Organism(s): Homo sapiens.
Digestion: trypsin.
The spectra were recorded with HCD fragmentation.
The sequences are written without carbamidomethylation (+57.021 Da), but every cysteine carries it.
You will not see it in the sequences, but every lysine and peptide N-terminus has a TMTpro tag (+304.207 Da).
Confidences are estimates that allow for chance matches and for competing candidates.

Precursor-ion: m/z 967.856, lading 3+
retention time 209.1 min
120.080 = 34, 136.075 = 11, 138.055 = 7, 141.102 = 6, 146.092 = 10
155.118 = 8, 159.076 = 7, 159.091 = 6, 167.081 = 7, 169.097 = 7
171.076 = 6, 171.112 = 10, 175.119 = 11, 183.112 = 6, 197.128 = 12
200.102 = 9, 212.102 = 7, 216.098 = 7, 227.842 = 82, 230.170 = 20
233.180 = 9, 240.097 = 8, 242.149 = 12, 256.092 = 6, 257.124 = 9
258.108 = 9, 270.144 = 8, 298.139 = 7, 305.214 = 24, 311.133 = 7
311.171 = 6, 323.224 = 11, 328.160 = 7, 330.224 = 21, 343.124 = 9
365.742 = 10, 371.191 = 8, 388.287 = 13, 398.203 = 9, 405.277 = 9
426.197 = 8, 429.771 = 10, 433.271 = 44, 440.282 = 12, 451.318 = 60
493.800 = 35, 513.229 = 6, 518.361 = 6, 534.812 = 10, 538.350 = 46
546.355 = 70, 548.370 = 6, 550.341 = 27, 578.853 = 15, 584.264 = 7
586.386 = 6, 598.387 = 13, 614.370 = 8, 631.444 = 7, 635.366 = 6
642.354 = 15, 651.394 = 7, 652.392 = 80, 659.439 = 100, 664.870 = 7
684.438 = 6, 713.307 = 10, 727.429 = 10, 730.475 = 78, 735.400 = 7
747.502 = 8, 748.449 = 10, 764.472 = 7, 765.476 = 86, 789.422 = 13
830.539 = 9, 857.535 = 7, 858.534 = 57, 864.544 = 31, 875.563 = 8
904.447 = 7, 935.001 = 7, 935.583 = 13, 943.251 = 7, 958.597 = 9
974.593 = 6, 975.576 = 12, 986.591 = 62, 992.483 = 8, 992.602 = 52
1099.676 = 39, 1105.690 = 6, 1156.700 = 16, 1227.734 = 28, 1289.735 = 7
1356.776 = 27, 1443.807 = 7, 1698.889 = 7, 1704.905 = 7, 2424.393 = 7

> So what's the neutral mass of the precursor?
Take the m/z, subtract 1.00728, multiply what remains by 3, and you get 2900.546 Da.

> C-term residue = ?
K, that is, lysine.

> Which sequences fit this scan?
QLLAQQLGAESADS[Phospho]IGAVLNSK
Assignment confidence: 0.95
Competing matches: n/a

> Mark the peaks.
659.44: b3 | 765.48: y4 | 652.39: y3 | 730.48: b4 | 546.36: b2 | 986.59: b6 | 451.32: y1 | 858.53: b5 | 992.60: y7 | 538.35: y2 | 433.27: b1 | 1099.68: b7 | 864.54: y5 | 1227.73: b9 | 1356.78: b10 | 305.21: cleaved tag | 1156.70: b8 | 935.58: y6 | 242.15: QL internal | 975.58: y7-NH3 | 171.11: LG internal | 748.45: y4-NH3 | 958.60: a6 | 257.12: QQ internal | 830.54: a5 | 405.28: a1 | 200.10: AQ internal | 258.11: GAE internal | 240.10: GAE-H2O internal | 371.19: LGAE internal | 328.16: AQQ internal | 159.08: SA internal | 1289.74: y10-H3PO4 | 631.44: a3 | 1443.81: b11 | 1698.89: b14-H3PO4 | 1704.91: y15-H3PO4 | 974.59: y7-H2O | 635.37: y3-NH3 | 1105.69: y8 | 518.36: a2

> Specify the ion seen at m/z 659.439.
mz=659.439; ion=b3; description=the first 3 residues (QLL), charge 1+

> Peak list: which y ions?
y1, y2, y3, y4, y5, y6, y7 and y8.

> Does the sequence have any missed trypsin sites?
Zero.

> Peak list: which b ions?
b1, b2, b3, b4, b5, b6, b7, b8, b9, b10 and b11.